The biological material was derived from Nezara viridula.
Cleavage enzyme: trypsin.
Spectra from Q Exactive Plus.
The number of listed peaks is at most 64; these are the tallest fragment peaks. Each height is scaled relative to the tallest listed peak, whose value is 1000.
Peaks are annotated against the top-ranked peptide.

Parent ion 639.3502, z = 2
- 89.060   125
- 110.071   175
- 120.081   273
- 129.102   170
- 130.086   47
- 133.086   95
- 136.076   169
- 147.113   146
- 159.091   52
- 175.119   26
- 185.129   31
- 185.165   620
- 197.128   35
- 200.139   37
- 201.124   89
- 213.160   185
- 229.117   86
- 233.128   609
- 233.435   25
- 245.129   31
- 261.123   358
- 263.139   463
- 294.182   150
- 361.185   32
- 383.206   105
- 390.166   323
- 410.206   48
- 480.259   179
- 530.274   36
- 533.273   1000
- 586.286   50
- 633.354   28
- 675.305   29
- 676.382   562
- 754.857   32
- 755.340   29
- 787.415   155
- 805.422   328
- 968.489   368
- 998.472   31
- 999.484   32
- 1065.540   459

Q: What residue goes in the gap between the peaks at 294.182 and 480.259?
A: The spacing of 186.077 matches tryptophan (W), whose residue mass is 186.079.

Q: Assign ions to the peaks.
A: y1 +K (147.113), y2 +F (294.182), y3 +W (480.259), y5 +PV (676.382), y6 +E (805.422), y7 +Y (968.489), y8 +P (1065.540), y8++ (533.273), b2 +IV (213.160), y1-H2O (129.102), y1-NH3 (130.086), y6-H2O (787.415), a2 (185.165), internal VP (197.128), internal PY-CO (233.128), internal PY (261.123), internal PVW (383.206), internal PYE (390.166), internal PVWF (530.274), internal PYEPV (586.286), immonium F (120.081), immonium Y (136.076), immonium W (159.091)

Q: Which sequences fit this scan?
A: IVPYEPVWFK (firm)

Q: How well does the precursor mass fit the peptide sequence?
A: Expected m/z 639.3501; deviation +0.2 ppm.

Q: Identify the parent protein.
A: PH domain-containing protein (NEZAVI_LOCUS4276, A0A9P0H416), residues 697 to 706.

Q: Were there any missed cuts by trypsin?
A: None present.